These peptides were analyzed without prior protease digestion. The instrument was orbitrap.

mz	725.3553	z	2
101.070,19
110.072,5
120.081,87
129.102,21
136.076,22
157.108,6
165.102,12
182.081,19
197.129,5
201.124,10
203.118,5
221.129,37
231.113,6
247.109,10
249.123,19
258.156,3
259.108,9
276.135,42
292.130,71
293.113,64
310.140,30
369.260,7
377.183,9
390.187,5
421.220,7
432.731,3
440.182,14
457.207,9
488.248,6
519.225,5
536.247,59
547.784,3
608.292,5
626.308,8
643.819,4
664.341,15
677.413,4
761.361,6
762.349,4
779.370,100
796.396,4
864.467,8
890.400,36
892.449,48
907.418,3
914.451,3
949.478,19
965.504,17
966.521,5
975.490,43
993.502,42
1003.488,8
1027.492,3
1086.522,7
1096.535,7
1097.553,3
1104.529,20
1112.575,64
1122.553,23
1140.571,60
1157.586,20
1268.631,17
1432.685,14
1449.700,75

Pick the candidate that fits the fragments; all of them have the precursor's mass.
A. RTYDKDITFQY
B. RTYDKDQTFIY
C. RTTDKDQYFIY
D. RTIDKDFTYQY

Pick A, RTYDKDITFQY.

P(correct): 0.99
Labelled peaks: {"182.081": "y1", "310.140": "y2", "457.207": "y3", "914.451": "y7", "258.156": "b2", "421.220": "b3", "536.247": "b4", "664.341": "b5", "779.370": "b6", "390.187": "b6++", "892.449": "b7", "993.502": "b8", "1140.571": "b9", "1268.631": "b10", "292.130": "y2-H2O", "293.113": "y2-NH3", "440.182": "y3-NH3", "519.225": "b4-NH3", "761.361": "b6-H2O", "762.349": "b6-NH3", "975.490": "b8-H2O", "488.248": "b8-H2O++", "1122.553": "b9-H2O", "626.308": "b10-NH3++", "965.504": "a8", "1112.575": "a9", "1449.700": "parent", "221.129": "int. TF-CO", "231.113": "int. TF-H2O", "249.123": "int. TF", "276.135": "int. FQ", "377.183": "int. TFQ", "101.070": "imm(Q)", "120.081": "imm(F)", "136.076": "imm(Y)"}